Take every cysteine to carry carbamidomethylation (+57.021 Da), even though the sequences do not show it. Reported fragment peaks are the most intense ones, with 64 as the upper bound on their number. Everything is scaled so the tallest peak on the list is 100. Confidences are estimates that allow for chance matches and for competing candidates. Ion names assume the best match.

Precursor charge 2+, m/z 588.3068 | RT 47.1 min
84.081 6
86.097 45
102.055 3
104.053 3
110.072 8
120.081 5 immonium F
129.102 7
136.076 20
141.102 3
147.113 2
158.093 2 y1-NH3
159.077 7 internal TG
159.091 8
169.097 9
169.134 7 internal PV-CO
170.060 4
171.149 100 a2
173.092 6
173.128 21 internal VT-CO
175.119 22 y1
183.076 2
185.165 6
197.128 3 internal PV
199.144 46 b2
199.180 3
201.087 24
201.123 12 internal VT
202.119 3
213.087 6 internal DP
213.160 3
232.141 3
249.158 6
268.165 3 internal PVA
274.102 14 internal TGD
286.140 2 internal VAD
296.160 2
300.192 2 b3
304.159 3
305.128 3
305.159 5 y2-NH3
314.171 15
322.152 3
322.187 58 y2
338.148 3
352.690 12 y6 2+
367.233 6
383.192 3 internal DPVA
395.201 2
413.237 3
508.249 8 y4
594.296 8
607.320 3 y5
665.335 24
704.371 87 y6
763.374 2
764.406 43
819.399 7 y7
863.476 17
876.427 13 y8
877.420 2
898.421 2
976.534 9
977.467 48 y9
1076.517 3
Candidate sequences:
1. VVTGDPVADFR (99%)
Modified residues: none | Chemical formula: C52H82N14O17 | Calculated monoisotopic mass: 1174.5982 Da | Protein match: ATP-grasp domain-containing protein (MXAN_0564, Q1DEU0) | Location: 309-319 | Neutral mass: 1174.599 Da | Order not fixed by the main ion series: A8-D9
Looks chimeric with: EALVVASQGFR, charge 2, m/z 588.82; its peaks: b2 201.087 | b3 314.171 | b4 413.237 | y5 594.296 | y6 665.335 | y7 764.406 | y8 863.476

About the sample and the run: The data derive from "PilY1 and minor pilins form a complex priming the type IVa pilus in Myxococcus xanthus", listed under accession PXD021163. The sample was taken from Myxococcus xanthus DK 1622. Sample conditions: strain: DK1622 derivative. Enzymatic digestion was performed using trypsin. These spectra were measured on Q Exactive.